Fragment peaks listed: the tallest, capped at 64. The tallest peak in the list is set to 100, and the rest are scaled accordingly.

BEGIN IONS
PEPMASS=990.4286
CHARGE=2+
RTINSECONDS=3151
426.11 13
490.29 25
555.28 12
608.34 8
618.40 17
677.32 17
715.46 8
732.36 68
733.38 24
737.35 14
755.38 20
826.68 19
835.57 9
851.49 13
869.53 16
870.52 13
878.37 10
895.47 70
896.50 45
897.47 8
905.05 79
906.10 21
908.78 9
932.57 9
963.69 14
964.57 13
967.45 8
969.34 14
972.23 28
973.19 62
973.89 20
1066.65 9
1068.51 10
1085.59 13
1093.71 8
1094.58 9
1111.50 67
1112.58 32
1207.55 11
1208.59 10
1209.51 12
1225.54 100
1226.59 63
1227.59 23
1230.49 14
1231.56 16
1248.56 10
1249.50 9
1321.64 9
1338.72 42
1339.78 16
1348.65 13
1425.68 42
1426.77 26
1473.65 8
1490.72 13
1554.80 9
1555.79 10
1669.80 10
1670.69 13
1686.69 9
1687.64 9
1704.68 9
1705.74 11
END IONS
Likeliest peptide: YFDESLNDTYNQDVEK
Probability correct: 0.99
Mods: none
Calculated mass: 1978.8432 Da
Bond coverage: 11 of 15
Protein: Peptide/nickel transport system substrate-binding protein (SAMN02745229_00618, A0A1M5TTC9)
Protein's organism: Butyrivibrio fibrisolvens
What each peak is: 1225.54 y10 | 895.47 y7 | 732.36 y6 | 1111.50 y9 | 1226.59 y10 M+1 | 896.50 y7 M+1 | 1425.68 y12 | 1338.72 y11 | 1112.58 y9 M+1 | 1426.77 y12 M+1 | 490.29 y4 | 733.38 y6 M+1 | 755.38 b6 | 618.40 y5 | 1339.78 y11 M+1 | 869.53 b7 | 1231.56 b10-NH3 | 737.35 b6-H2O | 1230.49 b10-H2O | 851.49 b7-H2O | 1490.72 b12 | 426.11 b3 | 1085.59 b9 | 555.28 b4 | 1705.74 b14 M+1 | 1207.55 y10-H2O | 878.37 y7-NH3 | 1068.51 b9-NH3 | 1248.56 b10 | 1669.80 y14 | 1555.79 y13 M+1 | 1687.64 b14-H2O M+1 | 1554.80 y13 | 1704.68 b14 | 1686.69 b14-H2O | 835.57 y14²⁺ | 1321.64 y11-NH3 | 1249.50 b10 M+1 | 1473.65 b12-NH3 | 715.46 y6-NH3 | 967.45 b8-NH3 | 1093.71 y9-H2O

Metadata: Synthetic consortia of gut-derived bacteria were grown as single cultures, pairwise cultures and four-member communities in YCFA medium with wheat straw fiber or fructose as the carbon source. Proteomes of cell pellets and supernatants were profiled to test how community partners, versus carbon source, shape each species' protein abundance and functional overlap. The sample: medium: YCFA medium. Protease: trypsin. Fragmentation was carried out by CID. Fragments were measured at unit resolution, so match them within 0.5 m/z.